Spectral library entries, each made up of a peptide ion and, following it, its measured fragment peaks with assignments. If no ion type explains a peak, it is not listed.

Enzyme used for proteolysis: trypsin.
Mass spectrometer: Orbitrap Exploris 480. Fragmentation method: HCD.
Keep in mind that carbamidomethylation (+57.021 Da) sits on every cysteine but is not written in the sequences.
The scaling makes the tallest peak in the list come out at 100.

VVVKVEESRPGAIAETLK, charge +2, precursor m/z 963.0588
129.102 [77.5] [y1-H2O]; 147.113 [25.6] [y1]; 171.149 [24.3] [a2]; 199.144 [64.5] [b2]; 228.171 [39.3] [int VK]; 260.197 [16.3] [y2]; 298.212 [24.7] [b3]; 361.245 [41.0] [y3];
426.307 [18.7] [b4]; 490.287 [19.0] [y4]; 525.376 [41.8] [b5]; 561.324 [26.3] [y5]; 654.420 [22.1] [b6]; 782.939 [27.6] [b15++]; 783.455 [39.2] [b7]; 814.456 [58.7] [y15++];
824.458 [32.3] [b16-H2O++]; 833.462 [70.6] [b16++]; 863.990 [82.4] [y16++]; 881.002 [36.0] [b17-H2O++]; 890.006 [79.4] [b17++]; 899.517 [92.5] [y9]; 913.532 [13.6] [y17++]; 954.056 [100.0] [prec-H2O++];
1026.596 [73.1] [b9]; 1055.625 [12.4] [y10]; 1142.657 [41.6] [y11]; 1271.696 [30.5] [y12]; 1400.745 [68.7] [y13]; 1435.829 [16.5] [b14]; 1499.809 [64.6] [y14]; 1564.873 [40.1] [b15];
1627.899 [24.7] [y15]
Probability: 99%

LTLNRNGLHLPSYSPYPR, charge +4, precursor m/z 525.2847
110.071 [19.2] [imm. H]; 136.076 [63.7] [imm. Y]; 157.097 [6.7] [int PS-CO]; 175.119 [11.4] [y1]; 185.092 [7.6] [int PS]; 187.144 [9.2] [a2]; 215.139 [8.8] [b2]; 255.145 [10.6] [y2-NH3];
266.648 [43.5] [y4++]; 272.172 [32.7] [y2]; 310.164 [7.7] [y5++]; 483.737 [7.6] [y8++]; 510.292 [40.0] [b9++]; 532.289 [100.0] [y4]; 566.833 [32.2] [b10++]; 619.323 [17.7] [y5];
649.871 [24.8] [b12-H2O++]; 658.877 [39.5] [b12++]; 731.404 [14.1] [b13-H2O++]; 740.406 [13.0] [b13++]; 774.918 [12.4] [b14-H2O++]; 882.519 [10.3] [b8]; 966.468 [16.5] [y8]; 1019.576 [12.5] [b9];
1132.661 [19.9] [b10]
Probability: 99%